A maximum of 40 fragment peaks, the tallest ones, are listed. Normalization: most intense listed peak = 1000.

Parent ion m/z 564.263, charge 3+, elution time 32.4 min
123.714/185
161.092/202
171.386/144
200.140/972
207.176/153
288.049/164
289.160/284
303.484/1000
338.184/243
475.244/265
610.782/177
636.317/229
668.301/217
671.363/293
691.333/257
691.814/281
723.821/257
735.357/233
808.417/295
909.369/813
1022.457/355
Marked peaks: a2 200.140; y5-64 671.363; y3 475.244; y11-17^2+ 723.821; y2 338.184; y5 735.357; y10^2+ 668.301; y9^2+ 610.782
Match: NLQDGYQHM[Oxidation]LHYR (confidence 90%)
Formula: C73H107N23O22S
Intensity explained: 38%
Backbone bonds with an ion: 5 of 12
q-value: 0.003
Order taken from the database: N1-Q3, G5-H8, M9-L10, Y12-R13

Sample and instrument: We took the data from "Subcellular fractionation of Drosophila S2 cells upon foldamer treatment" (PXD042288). The sample comes from Drosophila melanogaster. Recorded for this sample: material: cultured cells; medium: Schneider's Drosophila medium; time: 48 h. Cleaved with trypsin. Note that the data were acquired on Q Exactive HF with HCD fragmentation.